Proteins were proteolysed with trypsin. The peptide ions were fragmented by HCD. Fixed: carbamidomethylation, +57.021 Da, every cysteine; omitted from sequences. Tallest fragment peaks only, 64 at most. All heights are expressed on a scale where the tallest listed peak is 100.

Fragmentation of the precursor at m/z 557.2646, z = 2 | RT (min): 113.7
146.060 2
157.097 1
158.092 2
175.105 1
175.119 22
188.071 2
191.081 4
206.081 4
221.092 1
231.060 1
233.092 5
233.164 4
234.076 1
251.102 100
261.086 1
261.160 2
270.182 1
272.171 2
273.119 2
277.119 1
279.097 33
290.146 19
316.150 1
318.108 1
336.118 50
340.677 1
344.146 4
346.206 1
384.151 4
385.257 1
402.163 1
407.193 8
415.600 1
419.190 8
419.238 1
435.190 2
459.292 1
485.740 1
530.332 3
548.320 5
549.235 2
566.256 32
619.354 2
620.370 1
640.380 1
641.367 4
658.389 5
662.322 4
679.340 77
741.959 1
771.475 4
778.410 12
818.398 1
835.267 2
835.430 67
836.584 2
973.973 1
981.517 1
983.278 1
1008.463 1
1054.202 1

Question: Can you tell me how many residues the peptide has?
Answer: Number of residues: 9.

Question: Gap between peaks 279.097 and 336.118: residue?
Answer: The spacing comes out at 57.021. That corresponds to glycine (G), residue mass 57.021.

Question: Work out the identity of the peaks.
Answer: 175.12 [y1 +R]; 290.15 [y2 +D]; 419.19 [y3 +E]; 566.26 [y4 +F]; 679.34 [y5 +L]; 778.41 [y6 +V]; 835.43 [y7 +G]; 279.10 [b2 +DY]; 336.12 [b3 +G]; 435.19 [b4 +V]; 158.09 [y1-NH3]; 273.12 [y2-NH3]; 402.16 [y3-NH3]; 549.24 [y4-NH3]; 818.40 [y7-NH3]; 261.09 [b2-H2O]; 318.11 [b3-H2O]; 251.10 [a2]; 407.19 [a4]; 157.10 [GV internal]; 221.09 [YG internal]; 233.16 [LF-CO internal]; 261.16 [LF internal]; 270.18 [GVL internal]; 277.12 [FE internal]

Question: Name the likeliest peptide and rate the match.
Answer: DYGVLFEDR, 99%
Probable second peptide in the scan: DDLIQALAQK [z=2] - 231.06 [b2]; 344.15 [b3]; 346.21 [y3]; 459.29 [y4]; 530.33 [y5]; 658.39 [y6]; 771.48 [y7]